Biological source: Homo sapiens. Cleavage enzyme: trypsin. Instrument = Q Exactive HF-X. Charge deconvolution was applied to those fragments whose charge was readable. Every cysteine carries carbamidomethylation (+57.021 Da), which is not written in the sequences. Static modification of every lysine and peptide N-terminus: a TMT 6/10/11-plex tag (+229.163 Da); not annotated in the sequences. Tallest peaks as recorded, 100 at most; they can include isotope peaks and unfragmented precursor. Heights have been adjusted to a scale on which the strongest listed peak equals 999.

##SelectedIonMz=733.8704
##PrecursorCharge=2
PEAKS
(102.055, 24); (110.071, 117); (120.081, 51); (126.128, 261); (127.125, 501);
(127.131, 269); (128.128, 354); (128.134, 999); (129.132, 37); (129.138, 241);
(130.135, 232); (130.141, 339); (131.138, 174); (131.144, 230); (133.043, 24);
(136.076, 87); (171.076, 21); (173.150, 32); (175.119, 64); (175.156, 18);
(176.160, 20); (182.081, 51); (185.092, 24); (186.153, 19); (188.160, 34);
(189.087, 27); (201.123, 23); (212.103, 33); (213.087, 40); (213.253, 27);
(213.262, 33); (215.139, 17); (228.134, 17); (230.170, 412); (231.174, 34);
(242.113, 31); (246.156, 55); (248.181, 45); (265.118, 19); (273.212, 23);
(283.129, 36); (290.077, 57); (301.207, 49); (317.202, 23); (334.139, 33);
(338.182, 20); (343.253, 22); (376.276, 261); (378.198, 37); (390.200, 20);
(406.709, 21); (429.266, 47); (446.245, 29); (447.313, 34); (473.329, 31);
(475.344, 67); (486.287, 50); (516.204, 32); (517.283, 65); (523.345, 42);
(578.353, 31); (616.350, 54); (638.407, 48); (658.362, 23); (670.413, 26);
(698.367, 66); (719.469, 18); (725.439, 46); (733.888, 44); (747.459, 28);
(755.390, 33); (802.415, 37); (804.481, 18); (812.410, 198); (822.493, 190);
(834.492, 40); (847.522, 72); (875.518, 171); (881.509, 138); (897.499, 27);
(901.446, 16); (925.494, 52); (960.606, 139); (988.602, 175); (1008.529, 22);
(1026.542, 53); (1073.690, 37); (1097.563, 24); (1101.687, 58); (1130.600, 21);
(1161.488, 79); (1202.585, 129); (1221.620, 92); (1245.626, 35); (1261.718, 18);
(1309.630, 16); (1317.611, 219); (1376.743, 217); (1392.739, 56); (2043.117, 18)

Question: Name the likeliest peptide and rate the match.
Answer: AQGPDGGLTASTY
Probability correct: 99%

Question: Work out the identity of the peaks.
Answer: 128.13 (reporter), 127.13 (reporter), 230.17 (whole tag), 128.13 (reporter), 130.14 (reporter), 127.13 (reporter), 126.13 (reporter), 129.14 (reporter), 130.14 (reporter), 131.14 (reporter), 812.41 (b7), 131.14 (reporter), 136.08 (imm. Y), 698.37 (b5), 1026.54 (b9), 925.49 (b8), 182.08 (y1), 486.29 (b3), 301.21 (b1), 429.27 (b2), 129.13 (reporter), 283.13 (y2), 231.17 (whole tag 13C), 755.39 (b6), 897.50 (a8), 273.21 (a1), 1008.53 (b9-H2O), 265.12 (y2-H2O)

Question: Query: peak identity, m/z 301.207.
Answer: The identity of the m/z 301.207 peak is b1: the first residue (A), charge 1+.

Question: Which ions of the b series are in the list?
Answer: b1, b2, b3, b5, b6, b7, b8 and b9.

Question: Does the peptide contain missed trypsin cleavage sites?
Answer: None present.

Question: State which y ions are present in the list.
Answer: y1 and y2.